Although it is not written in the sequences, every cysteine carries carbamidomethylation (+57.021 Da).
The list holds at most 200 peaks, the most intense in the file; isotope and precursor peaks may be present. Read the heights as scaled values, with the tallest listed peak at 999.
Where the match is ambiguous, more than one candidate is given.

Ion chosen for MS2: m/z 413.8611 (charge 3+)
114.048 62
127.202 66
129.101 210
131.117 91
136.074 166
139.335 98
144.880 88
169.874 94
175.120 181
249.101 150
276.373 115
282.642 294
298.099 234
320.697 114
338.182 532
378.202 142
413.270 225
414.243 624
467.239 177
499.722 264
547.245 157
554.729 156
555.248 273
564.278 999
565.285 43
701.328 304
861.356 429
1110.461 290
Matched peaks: 136.074: imm(Y), 175.120: y(1), 282.642: y(4)(2+), 338.182: y(2), 499.722: y(7)(2+), 547.245: y(4)-17, 554.729: y(8)-18(2+), 564.278: y(4), 565.285: y(4) iso1, 701.328: y(5), 861.356: y(6)
Leading candidate: IQHCHPEYR (very strong, 99%)
Modifications: only the fixed ones
Elemental formula: C53H78N18O15S
Share of listed intensity explained: 54%
Bond coverage: 6 of 8
Source protein: Hsp90 co-chaperone Cdc37 (Cdc37, Q24276)
Organism: Drosophila melanogaster
Observed mass: 1238.561 Da

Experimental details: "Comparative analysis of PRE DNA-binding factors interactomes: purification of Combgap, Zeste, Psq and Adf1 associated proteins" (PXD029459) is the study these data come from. The sample material stems from Drosophila melanogaster. The sample: strain: S2 cells; material: nuclear extract; extract: immunoprecipitation eluate. Protein digestion was performed with trypsin. The instrument was Orbitrap Fusion Lumos.